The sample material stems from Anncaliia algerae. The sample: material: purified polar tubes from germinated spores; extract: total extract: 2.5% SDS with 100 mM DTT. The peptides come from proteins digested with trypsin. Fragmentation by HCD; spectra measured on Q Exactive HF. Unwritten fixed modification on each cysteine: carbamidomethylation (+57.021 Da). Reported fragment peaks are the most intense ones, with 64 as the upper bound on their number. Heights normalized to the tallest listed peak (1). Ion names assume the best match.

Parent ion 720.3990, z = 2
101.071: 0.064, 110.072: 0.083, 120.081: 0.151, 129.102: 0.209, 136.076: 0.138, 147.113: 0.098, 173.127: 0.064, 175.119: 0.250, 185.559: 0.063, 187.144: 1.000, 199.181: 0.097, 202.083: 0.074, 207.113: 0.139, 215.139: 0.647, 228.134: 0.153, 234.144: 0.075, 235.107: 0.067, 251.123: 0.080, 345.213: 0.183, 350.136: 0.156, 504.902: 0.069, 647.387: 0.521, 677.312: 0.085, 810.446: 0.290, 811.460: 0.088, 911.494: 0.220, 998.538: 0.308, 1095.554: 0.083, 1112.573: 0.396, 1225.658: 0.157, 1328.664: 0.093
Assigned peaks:
ion	m/z
y1	175.119
y5	647.387
y6	810.446
y7	911.494
y8	998.538
y9	1112.573
y10	1225.658
b2	215.139
y9-NH3	1095.554
a2	187.144
internal NS	202.083
internal LN	228.134
immonium Y	136.076
First choice: TLLNSTYPVYLR
Confidence: 0.99
Not ruled out: nothing close
PTMs: none
Chemical formula: C67H106N16O19
Monoisotopic mass: 1438.7820 Da
Share of listed intensity explained: 69%
Bonds covered: 7 of 11
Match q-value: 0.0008
Protein match: Leucine--tRNA ligase (H312_02407, A0A059EZ57)
Position in protein: 357-368
Species: Anncaliia algerae
Measured neutral mass: 1438.783 Da
Residues whose order the peaks leave open: T1-L2, P8-L11